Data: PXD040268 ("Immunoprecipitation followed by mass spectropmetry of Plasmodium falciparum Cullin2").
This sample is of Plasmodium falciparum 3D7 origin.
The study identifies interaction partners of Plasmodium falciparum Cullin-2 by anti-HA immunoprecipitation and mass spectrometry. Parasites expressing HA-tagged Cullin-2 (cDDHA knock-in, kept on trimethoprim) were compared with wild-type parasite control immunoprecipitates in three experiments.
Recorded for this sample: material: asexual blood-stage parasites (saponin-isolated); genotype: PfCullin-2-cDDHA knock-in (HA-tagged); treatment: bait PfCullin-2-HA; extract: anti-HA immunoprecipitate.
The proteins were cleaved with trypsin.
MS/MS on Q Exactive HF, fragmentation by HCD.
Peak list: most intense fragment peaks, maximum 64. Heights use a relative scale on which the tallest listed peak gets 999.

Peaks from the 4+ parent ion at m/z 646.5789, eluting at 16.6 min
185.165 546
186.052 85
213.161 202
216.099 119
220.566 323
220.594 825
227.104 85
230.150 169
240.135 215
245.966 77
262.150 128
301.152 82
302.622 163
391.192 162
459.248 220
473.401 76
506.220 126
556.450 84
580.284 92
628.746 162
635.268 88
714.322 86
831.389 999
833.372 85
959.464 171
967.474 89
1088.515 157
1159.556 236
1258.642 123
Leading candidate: VITKPEGQEQSQVAEKPVEDESR (90%)
PTMs: none | Monoisotopic mass: 2582.2824 Da | Precursor error: +1.6 ppm | Share of listed intensity explained: 57% | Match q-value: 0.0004 | Protein: Inter-alpha-trypsin inhibitor heavy chain H4 (ITIH4, Q3T052) | Residues: 593-615 | Taxon: Bos taurus | Neutral mass: 2582.286 Da | Termini: one end was not made by the enzyme
Matched peaks:
  185.165 a2
  213.161 b2
  216.099 internal-QS
  227.104 internal-PE
  230.150 internal-TK
  262.150 y2
  391.192 y3
  506.220 y4
  580.284 y10^2
  635.268 y5
  831.389 y7
  959.464 y8
  1088.515 y9
  1159.556 y10
  1258.642 y11